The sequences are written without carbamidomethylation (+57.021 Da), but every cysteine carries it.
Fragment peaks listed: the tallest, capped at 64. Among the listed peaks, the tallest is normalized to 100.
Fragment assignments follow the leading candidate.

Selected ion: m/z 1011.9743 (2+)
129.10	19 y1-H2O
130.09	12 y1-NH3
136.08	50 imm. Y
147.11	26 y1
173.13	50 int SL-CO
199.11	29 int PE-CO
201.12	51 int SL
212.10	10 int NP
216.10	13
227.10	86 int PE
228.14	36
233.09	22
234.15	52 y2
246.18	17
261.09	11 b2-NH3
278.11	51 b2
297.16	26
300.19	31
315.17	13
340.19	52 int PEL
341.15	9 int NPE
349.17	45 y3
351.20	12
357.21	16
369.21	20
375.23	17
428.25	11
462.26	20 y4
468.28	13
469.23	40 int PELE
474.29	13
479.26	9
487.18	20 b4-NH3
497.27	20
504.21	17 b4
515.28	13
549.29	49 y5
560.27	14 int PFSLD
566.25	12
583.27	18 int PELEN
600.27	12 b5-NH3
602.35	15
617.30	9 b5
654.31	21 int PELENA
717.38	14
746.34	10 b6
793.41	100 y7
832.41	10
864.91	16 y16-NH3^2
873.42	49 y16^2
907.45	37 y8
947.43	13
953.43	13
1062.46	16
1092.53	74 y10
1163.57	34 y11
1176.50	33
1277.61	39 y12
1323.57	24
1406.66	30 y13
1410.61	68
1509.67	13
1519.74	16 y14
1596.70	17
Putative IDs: {"YNPELENAGQNPFSLDSK": 0.99}
Mods: none
Mass error: +0.5 ppm
Intensity explained: 68%
Bond coverage: 13 of 17
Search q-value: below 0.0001
Observed mass: 2021.934 Da
Order not fixed by the main ion series: Y1-N2, P3-E4, G9-Q10, P12-F13

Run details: Recorded for this sample: organism: mouse cecal microbiota; treatment: 100% U-13C glucose labelling; medium: deoxygenated M9 medium with 0.3 g/L sodium thioglycolate; setting: anaerobic incubation. The peptides result from digestion with trypsin. MS/MS on Orbitrap Fusion Lumos, fragmentation by HCD.